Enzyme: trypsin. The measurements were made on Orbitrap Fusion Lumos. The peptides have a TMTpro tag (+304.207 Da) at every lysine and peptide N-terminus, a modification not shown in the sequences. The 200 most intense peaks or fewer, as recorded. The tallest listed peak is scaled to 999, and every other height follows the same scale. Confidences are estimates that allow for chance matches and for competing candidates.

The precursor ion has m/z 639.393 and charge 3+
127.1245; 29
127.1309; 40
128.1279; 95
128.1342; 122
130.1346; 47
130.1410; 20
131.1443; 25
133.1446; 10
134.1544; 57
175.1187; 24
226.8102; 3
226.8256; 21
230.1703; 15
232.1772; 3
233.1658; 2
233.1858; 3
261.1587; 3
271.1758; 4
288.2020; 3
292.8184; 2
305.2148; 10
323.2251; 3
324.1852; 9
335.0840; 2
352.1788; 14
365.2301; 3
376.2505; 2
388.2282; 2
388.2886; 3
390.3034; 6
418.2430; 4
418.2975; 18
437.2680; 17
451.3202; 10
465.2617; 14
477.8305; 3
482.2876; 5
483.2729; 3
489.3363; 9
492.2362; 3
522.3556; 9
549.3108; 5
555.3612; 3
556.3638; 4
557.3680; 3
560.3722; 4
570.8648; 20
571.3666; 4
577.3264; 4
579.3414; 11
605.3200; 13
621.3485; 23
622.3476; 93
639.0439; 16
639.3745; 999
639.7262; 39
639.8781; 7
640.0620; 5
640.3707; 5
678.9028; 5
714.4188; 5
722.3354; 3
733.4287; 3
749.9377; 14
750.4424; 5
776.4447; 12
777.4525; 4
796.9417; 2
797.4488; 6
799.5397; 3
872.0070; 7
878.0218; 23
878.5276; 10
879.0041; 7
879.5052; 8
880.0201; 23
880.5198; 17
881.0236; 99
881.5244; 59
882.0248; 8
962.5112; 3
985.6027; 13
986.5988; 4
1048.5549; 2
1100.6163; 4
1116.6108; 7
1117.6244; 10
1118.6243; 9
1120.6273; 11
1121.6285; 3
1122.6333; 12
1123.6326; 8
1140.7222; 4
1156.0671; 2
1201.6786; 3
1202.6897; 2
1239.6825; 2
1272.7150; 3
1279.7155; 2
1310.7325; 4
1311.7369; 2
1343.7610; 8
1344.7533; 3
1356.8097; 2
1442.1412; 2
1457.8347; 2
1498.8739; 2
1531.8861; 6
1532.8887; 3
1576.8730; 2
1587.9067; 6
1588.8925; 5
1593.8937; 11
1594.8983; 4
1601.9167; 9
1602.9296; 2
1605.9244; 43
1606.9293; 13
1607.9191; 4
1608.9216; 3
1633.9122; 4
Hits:
1. IAATDGEKAK, probability 99%
Matched intensity: 24%
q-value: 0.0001
Neutral mass: 1915.157 Da
Stretches of unproven order: T4-D5, G6-E7
Annotation: 451.3202 -> y1 | 522.3556 -> y2 | 477.8305 -> y3++ | 1140.7222 -> y5 | 570.8648 -> y5++ | 1356.8097 -> y7 | 678.9028 -> y7++ | 714.4188 -> y8++ | 1498.8739 -> y9 | 749.9377 -> y9++ | 418.2975 -> b1 | 489.3363 -> b2 | 560.3722 -> b3 | 776.4447 -> b5 | 962.5112 -> b7 | 733.4287 -> b9++ | 390.3034 -> a1 | 305.2148 -> tag ion | 127.1245 -> reporter ion | 127.1309 -> reporter ion | 128.1279 -> reporter ion | 128.1342 -> reporter ion | 130.1346 -> reporter ion | 130.1410 -> reporter ion | 131.1443 -> reporter ion | 133.1446 -> reporter ion | 134.1544 -> reporter ion | 571.3666 -> y5++ iso1 | 750.4424 -> y9++ iso1 | 777.4525 -> b5 iso1